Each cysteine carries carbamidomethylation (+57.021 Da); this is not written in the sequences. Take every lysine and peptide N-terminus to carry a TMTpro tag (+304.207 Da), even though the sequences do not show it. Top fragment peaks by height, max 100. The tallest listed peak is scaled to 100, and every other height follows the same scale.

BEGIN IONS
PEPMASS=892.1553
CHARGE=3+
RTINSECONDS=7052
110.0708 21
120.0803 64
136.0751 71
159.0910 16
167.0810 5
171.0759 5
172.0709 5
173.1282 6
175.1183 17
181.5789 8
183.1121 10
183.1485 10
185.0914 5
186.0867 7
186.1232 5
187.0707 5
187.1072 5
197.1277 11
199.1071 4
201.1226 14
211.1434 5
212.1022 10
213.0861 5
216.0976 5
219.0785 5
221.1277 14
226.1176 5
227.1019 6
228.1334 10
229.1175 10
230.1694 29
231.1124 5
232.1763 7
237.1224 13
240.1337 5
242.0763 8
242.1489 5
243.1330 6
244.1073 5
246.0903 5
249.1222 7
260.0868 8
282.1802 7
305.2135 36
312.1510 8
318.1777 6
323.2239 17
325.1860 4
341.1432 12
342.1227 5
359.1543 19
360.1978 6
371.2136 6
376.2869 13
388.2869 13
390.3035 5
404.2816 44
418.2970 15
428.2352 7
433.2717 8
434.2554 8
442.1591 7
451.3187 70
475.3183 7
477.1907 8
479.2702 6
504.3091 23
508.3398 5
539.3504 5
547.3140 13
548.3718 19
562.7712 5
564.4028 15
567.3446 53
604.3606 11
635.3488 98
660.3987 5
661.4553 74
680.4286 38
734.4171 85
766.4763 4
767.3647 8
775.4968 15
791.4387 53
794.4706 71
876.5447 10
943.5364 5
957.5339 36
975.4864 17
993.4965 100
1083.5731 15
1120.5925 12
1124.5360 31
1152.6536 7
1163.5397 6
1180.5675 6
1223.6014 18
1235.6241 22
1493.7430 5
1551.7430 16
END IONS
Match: GAAMVGSDMVVTVEFTNPLK
Confidence: very strong
Modifications: only the fixed ones; Molecular formula: C106[13C]14H198N24[15N]4O35S2; Precursor error: +2.8 ppm; Bonds covered: 14 of 19; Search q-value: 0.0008; Source protein: Coagulation factor XIII A chain (F13a1, Q8BH61); Measured neutral mass: 2673.444 Da
Ions assigned:
- 120.0803: F immonium
- 173.1282: int. VT-CO
- 183.1121: int. VT-H2O
- 183.1485: int. PL-CO
- 201.1226: int. VT
- 211.1434: int. PL
- 212.1022: int. NP
- 216.0976: int. TN
- 221.1277: int. FT-CO
- 229.1175: int. VE
- 231.1124: int. FT-H2O
- 242.0763: int. GSD-H2O
- 249.1222: int. FT
- 260.0868: int. GSD
- 305.2135: cleaved tag
- 325.1860: int. NPL
- 359.1543: int. VGSD
- 433.2717: b2
- 451.3187: y1
- 504.3091: b3
- 564.4028: y2
- 635.3488: b4
- 661.4553: y3
- 734.4171: b5
- 775.4968: y4
- 791.4387: b6
- 876.5447: y5
- 975.4864: b8-H2O
- 993.4965: b8
- 1124.5360: b9
- 1152.6536: y7
- 1223.6014: b10

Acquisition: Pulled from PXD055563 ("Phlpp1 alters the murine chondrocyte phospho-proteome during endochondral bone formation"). The sample was prepared from Mus musculus. The sample: material: chondrocytes; extract: total protein (unenriched); fraction: 10. Proteolytic enzyme: trypsin. What were the spectra measured on? Orbitrap Fusion Lumos.